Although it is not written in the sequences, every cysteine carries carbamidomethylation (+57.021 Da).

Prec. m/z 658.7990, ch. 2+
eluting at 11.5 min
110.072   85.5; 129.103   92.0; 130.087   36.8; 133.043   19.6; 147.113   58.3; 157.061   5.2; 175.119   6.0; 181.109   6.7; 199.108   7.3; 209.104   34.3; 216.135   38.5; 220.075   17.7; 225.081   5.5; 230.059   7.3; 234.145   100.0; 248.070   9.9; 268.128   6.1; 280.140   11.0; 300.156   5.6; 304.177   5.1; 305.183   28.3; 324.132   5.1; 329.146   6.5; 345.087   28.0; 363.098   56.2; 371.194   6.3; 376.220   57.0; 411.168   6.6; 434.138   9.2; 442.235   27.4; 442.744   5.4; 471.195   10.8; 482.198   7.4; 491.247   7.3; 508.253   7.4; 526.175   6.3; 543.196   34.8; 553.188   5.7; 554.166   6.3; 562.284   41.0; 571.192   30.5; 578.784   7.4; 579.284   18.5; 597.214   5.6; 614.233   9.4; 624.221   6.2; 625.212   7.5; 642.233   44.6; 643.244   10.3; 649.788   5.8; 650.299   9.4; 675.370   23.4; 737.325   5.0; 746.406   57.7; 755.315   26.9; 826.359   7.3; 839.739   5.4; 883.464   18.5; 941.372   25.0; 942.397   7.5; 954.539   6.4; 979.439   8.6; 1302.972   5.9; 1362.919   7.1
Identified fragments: 234.145 is y_2, 129.103 is y_1-18, 110.072 is imm(H), 147.113 is y_1, 746.406 is y_8, 376.220 is y_4, 363.098 is b_3, 642.233 is b_6, 562.284 is y_6, 216.135 is y_2-18, 130.087 is y_1-17, 543.196 is a_5, 209.104 is internal-AH, 571.192 is b_5, 305.183 is y_3, 345.087 is b_3-18, 442.235 is y_9^2, 755.315 is b_7, 941.372 is b_9, 675.370 is y_7, 133.043 is a_1, 883.464 is y_9, 220.075 is a_2, 280.140 is internal-AHA, 471.195 is b_9^2, 248.070 is b_2, 614.233 is a_6, 434.138 is b_4, 578.784 is y_12^2, 826.359 is b_8, 491.247 is y_5, 230.059 is b_2-18, 181.109 is internal-AH-28, 329.146 is internal-ADAA, 371.194 is internal-AIAD, 624.221 is b_6-18, 649.788 is prec-18^2, 553.188 is b_5-18, 300.156 is internal-IAD, 324.132 is internal-DAH
Sequence: CSDAHAIADAASK
ID confidence: 99%
Modifications: only the fixed ones
Formula: C52H85N17O21S
Calculated monoisotopic mass: 1315.5827 Da
Matched intensity: 87%
Bond coverage: 12 of 12
Precursor neutral mass: 1315.583 Da

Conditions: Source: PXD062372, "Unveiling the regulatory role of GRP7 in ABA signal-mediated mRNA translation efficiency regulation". The sample derives from Arabidopsis thaliana. Experimental condition: material: seedlings, 3 days old; strain: Col-0; genotype: pACTIN2::FLAG-eL18y transgenic; extract: anti-FLAG immunoprecipitate; method: in-gel digest, nanoLC-MS/MS Q Exactive. Peptides were produced with trypsin as the protease. Fragmentation method: HCD.